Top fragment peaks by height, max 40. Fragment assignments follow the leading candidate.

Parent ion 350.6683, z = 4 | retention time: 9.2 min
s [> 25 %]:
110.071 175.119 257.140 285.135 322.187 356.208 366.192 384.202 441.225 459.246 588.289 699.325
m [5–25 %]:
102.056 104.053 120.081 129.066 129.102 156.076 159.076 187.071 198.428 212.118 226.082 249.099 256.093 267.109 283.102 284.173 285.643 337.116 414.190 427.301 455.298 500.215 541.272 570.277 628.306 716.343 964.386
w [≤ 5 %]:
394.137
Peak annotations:
ion	m/z
imm(E)	102.056
imm(H)	110.071
imm(F)	120.081
y1	175.119
EH-H2O internal	249.099
a2	257.140
EH internal	267.109
b2	285.135
y4-H2O^2	285.643
y2	322.187
a3	356.208
b3-H2O	366.192
b3	384.202
y6-H2O^2	414.190
b4	441.225
y3	459.246
y8-NH3^2	500.215
y4-H2O	570.277
y4	588.289
y5-NH3	699.325
y5	716.343
Shortlist:
- HFVGNEQEHFR (secure)
Formula: C62H86N20O18
Precursor mass error: +0.9 ppm
Matched intensity: 80%
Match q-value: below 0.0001
From protein: Beta-glucosidase cel3A (SMACR_04515, A0A8S8ZR20)
Species: Sordaria macrospora

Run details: The origin of the sample is Sordaria macrospora. Sample conditions: strain: R19027 (wild type); genotype: wild type; genome: PRJNA391581; material: mycelium; time: 7 days; medium: BMM liquid medium; method: trypsin digestion, pH 8. Enzymatic digestion was performed using trypsin.